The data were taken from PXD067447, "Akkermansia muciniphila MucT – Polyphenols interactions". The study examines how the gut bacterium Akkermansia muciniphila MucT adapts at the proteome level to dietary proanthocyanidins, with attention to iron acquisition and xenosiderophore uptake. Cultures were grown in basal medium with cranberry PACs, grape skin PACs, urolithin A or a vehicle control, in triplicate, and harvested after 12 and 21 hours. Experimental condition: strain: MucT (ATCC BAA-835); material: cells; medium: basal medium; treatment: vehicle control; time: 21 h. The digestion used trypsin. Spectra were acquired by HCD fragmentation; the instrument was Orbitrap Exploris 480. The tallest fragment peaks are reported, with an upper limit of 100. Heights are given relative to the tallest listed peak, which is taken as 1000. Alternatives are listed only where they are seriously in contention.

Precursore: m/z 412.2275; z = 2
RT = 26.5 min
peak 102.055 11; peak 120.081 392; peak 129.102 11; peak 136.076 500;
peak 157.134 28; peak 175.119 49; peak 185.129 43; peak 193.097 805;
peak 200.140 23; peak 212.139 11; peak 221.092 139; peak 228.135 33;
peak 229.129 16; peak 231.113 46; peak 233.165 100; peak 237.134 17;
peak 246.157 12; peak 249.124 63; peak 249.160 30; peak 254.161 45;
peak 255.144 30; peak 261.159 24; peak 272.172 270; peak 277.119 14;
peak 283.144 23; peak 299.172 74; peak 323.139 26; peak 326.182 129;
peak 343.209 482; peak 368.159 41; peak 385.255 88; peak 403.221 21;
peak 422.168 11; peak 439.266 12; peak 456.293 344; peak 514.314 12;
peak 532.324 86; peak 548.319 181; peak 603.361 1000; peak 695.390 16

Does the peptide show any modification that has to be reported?
None.

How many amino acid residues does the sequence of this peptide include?
The peptide has 7 residues.

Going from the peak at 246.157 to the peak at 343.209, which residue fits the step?
A gap of 97.052 fits proline (P), residue mass 97.053.

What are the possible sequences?
  GYFLPRA (confidence 95%)

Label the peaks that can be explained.
120.081 imm F, 136.076 imm Y, 193.097 a2, 221.092 b2, 229.129 y2-NH3, 233.165 int. FL-CO, 246.157 y2, 254.161 int. PR, 261.159 int. FL, 326.182 y3-NH3, 343.209 y3, 368.159 b3, 403.221 precursor-H2O 2+, 439.266 y4-NH3, 456.293 y4, 514.314 int. FLPR, 603.361 y5

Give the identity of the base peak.
The identity of the m/z 603.361 peak is y5: the last 5 residues (FLPRA), charge 1+.

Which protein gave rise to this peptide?
Type-4 uracil-DNA glycosylase (Amuc_1116, B2UR57), residues 299 to 305.